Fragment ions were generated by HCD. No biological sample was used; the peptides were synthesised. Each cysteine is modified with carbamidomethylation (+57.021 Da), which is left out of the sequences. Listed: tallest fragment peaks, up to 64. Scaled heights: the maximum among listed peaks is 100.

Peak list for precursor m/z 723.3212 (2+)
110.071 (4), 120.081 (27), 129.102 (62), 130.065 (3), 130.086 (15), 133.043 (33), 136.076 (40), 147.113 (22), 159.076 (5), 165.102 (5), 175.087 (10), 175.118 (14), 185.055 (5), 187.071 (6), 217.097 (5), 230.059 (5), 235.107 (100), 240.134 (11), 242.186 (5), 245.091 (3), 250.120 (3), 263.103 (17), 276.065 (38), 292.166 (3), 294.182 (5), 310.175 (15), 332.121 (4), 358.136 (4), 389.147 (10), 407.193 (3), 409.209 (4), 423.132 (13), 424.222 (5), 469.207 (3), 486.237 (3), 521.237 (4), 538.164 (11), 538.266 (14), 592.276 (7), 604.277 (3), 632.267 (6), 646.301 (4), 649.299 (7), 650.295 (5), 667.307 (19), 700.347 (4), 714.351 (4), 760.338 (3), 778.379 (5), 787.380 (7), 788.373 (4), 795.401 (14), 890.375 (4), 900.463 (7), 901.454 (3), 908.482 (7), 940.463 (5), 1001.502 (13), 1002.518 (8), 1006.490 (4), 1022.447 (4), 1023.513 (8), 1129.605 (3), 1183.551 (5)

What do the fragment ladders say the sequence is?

Precursor neutral mass is 1444.628 Da (m/z 723.3212, charge state 2+).

We read the y series from the C-terminus, starting from water plus a proton (19.018):
y1 147.113: +128.095 = K
y2 310.175: +163.062 = Y
y3 424.222: +114.047 = N
y4 538.266: +114.044 = N
y5 667.307: +129.041 = E
y6 795.401: +128.094 = K
y7 908.482: +113.081 = L/I
y8 1023.513: +115.031 = D
y9 1183.551: +160.038 = C(+57.02)
Subtracting the last y ion from MH+: 262.08 = possibly D + F, or M + M

b ladder from the N-terminus, baseline proton = 1.007:
b2 263.103: +262.096 = possibly D + F, or M + M
b3 423.132: +160.029 = C(+57.02)
b4 538.164: +115.032 = D

That gives (262.096 Da)CDLKENNYK; these steps do not settle the rest. Any L could be I.

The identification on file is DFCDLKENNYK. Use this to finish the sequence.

DF accounts for the 262.096 gap (calc. 262.095).
The whole peptide comes to 1444.629 Da, against 1444.628 measured.

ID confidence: 0.99
Explained peaks:
120.081	F immonium
129.102	y1-H2O
130.086	y1-NH3
133.043	C(cam) immonium
136.076	Y immonium
147.113	y1
235.107	a2
242.186	internal-LK
245.091	b2-H2O
263.103	b2
276.065	internal-CD
292.166	y2-H2O
310.175	y2
358.136	internal-ENN
389.147	internal-CDL
407.193	y3-NH3
423.132	b3
424.222	y3
521.237	y4-NH3
538.164	b4
538.266	y4
592.276	y9²⁺
649.299	y5-H2O
667.307	y5
778.379	y6-NH3
795.401	y6
890.375	b7-H2O
908.482	y7
1006.490	y8-NH3
1023.513	y8
1183.551	y9